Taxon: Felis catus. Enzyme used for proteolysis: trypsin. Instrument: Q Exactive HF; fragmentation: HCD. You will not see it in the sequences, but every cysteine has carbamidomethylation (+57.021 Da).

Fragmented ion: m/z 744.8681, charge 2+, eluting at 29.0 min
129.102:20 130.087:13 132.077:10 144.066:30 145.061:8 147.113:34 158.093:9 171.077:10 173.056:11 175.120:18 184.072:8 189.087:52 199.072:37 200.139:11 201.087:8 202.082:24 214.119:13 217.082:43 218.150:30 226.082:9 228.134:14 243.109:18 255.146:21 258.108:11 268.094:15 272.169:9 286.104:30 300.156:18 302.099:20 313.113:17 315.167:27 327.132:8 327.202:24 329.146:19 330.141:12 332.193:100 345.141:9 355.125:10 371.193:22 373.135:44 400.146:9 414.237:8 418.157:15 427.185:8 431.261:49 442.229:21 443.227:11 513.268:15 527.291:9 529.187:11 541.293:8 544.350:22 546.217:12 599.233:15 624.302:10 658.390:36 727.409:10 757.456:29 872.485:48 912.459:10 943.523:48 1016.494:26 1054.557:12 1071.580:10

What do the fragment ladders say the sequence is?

Precursor m/z = 744.8681, charge = 2+, neutral mass = 1487.722 Da.

y ions: C-terminus first, starting mass water plus a proton (19.018):
y1 147.113: +128.095 = K
y2 218.150: +71.037 = A
y3 332.193: +114.043 = N
y4 431.261: +99.068 = V
y5 544.350: +113.089 = L/I
y6 658.390: +114.040 = N
y7 757.456: +99.066 = V
y8 872.485: +115.029 = D
y9 943.523: +71.038 = A
y10 1071.580: +128.057 = Q
Gap from the last y ion to MH+: 417.15 = an open gap

b series read N-terminus first; origin at a proton (1.007):
b2 217.082: +216.075 = a gap that fits D + T, or E + S (order open)
b4 418.157: +201.075 = a gap that fits N + S (order open)
b5 546.217: +128.060 = Q

From these steps alone: [gap 216.075][gap 201.075]QADVNLVNAK. Each L may be isoleucine.

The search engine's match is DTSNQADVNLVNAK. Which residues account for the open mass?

- DT: calculated 216.075, observed 216.075
- SN: calculated 201.075, observed 201.075
The whole peptide comes to 1487.722 Da, against 1487.722 measured.

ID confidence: 0.99
Peak labels: y_1-H2O at 129.102 | y_1-NH3 at 130.087 | y_1 at 147.113 | int. SN-H2O at 184.072 | a_2 at 189.087 | b_2-H2O at 199.072 | y_2-H2O at 200.139 | int. SN at 202.082 | int. VN at 214.119 | b_2 at 217.082 | y_2 at 218.150 | int. NL at 228.134 | int. NQ at 243.109 | b_3-H2O at 286.104 | y_3-NH3 at 315.167 | int. VNL at 327.202 | int. DVN at 329.146 | int. SNQ at 330.141 | y_3 at 332.193 | b_4-H2O at 400.146 | y_4-NH3 at 414.237 | b_4 at 418.157 | y_4 at 431.261 | int. DVNL at 442.229 | y_10-H2O 2+ at 527.291 | b_5-NH3 at 529.187 | y_5 at 544.350 | b_5 at 546.217 | y_6 at 658.390 | y_7 at 757.456 | y_8 at 872.485 | y_9 at 943.523 | y_10-NH3 at 1054.557 | y_10 at 1071.580